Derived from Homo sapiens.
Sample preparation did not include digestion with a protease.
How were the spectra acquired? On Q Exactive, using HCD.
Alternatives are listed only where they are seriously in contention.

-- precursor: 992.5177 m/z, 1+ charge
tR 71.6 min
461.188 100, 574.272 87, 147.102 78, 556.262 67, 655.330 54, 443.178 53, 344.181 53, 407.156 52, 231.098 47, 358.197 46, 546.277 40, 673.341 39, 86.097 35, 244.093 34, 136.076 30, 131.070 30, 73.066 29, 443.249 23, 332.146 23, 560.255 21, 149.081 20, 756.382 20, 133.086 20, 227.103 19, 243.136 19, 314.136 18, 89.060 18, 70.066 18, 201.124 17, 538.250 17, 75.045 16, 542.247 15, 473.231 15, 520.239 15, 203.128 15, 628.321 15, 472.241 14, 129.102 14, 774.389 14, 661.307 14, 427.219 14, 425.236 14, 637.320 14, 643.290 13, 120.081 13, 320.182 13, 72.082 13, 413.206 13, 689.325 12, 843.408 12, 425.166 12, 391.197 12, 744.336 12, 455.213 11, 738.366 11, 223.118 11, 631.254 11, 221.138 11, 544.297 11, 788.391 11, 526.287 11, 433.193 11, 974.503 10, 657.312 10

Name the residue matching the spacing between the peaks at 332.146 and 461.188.
Subtraction gives 129.042, which matches the residue mass of glutamate (E) (129.043).

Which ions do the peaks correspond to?
y3+ +TSL (320.182), b2+ +TE (231.098), b3+ +T (332.146), b4+ +E (461.188), b5+ +I (574.272), b6+ +V (673.341), b7+ +T (774.389), y2-H2O+ (201.124), b4-H2O+ (443.178), b5-H2O+ (556.262), b6-H2O+ (655.330), b7-H2O+ (756.382), b8-H2O+ (843.408), a4+ (433.193), a5+ (546.277), prec-H2O+ (974.503), internal TEI (344.181), internal TEIV (443.249), Imm-V (72.082), Imm-L/I (86.097)

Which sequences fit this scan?
1. TETEIVTSL | 99%
Another precursor seems to contribute: NEYLNPEL (1+), giving b2+ (244.093), y3+ (358.197), b3+ (407.156), y4+ (472.241), b4+ (520.239)